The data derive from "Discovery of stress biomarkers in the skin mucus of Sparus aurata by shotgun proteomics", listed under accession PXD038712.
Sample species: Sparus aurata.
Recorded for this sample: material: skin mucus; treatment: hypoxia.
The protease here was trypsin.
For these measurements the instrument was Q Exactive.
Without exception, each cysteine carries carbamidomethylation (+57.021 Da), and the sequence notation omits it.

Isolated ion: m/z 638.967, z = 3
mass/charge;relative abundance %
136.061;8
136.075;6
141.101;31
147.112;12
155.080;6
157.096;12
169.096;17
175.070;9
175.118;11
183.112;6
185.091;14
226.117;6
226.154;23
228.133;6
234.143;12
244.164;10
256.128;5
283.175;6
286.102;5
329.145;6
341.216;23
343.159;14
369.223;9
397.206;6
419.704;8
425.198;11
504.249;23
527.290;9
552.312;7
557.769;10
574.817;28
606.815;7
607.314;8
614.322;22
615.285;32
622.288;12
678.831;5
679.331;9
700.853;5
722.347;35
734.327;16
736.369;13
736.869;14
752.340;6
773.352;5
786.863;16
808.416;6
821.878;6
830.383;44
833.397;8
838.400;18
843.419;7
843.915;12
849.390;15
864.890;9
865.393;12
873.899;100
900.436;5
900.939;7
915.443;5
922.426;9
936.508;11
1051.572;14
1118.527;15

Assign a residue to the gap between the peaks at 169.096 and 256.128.
Gap 87.032: serine (S), residue mass 87.032.

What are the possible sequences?
APSSESLEQGRGPDSNQR
Conf.: very high

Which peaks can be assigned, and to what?
175.12 -> y1 | 504.25 -> y4 | 773.35 -> y7 | 557.77 -> y10^2 | 622.29 -> y11^2 | 678.83 -> y12^2 | 722.35 -> y13^2 | 786.86 -> y14^2 | 830.38 -> y15^2 | 873.90 -> y16^2 | 922.43 -> y17^2 | 615.29 -> y17^3 | 169.10 -> b2 | 256.13 -> b3 | 343.16 -> b4 | 864.89 -> y16-H2O^2 | 865.39 -> y16-NH3^2 | 141.10 -> a2 | 228.13 -> a3 | 155.08 -> int. GP | 157.10 -> int. PS-CO | 175.07 -> int. SS | 185.09 -> int. PS